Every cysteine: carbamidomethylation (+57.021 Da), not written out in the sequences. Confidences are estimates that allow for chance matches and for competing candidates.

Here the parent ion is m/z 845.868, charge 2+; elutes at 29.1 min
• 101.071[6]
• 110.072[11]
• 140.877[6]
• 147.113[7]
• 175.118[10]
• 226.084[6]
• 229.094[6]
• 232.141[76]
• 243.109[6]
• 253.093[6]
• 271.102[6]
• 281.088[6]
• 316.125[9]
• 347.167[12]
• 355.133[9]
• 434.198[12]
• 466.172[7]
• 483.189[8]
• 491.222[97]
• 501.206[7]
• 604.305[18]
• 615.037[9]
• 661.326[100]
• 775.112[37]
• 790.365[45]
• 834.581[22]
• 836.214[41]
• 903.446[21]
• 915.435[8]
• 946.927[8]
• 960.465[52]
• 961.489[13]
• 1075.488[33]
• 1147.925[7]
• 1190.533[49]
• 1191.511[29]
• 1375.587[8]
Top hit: GGGGSGQDN[Deamidated]GLEGLGSDGR
Conf.: almost certain, 99%
Theoretical neutral mass: 1689.7190 Da | Intensity explained: 71% | Bond coverage: 14 of 18 | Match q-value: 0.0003 | Source protein: U1 small nuclear ribonucleoprotein 70 kDa (Snrnp70, Q62376) | Position in protein: 404-422 | Observed mass: 1689.721 Da | Order taken from the database: G6-Q7
Explained peaks: 175.118 y1, 232.141 y2, 347.167 y3, 434.198 y4, 491.222 y5, 604.305 y6, 661.326 y7, 790.365 y8, 903.446 y9, 960.465 y10, 1075.488 y11, 1190.533 y12, 1375.587 y14, 229.094 b4, 316.125 b5, 501.206 b7, 355.133 b6-H2O, 483.189 b7-H2O, 101.071 imm. Q

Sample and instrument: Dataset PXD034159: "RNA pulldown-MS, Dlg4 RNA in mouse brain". This one is from Mus musculus. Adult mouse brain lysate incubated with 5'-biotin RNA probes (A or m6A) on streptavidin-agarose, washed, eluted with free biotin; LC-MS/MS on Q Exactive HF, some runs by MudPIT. The sample: material: brain lysate; extract: RNA pulldown eluate (biotin elution). Proteins were subjected to digestion with trypsin. The experiment used Q Exactive HF as its mass spectrometer.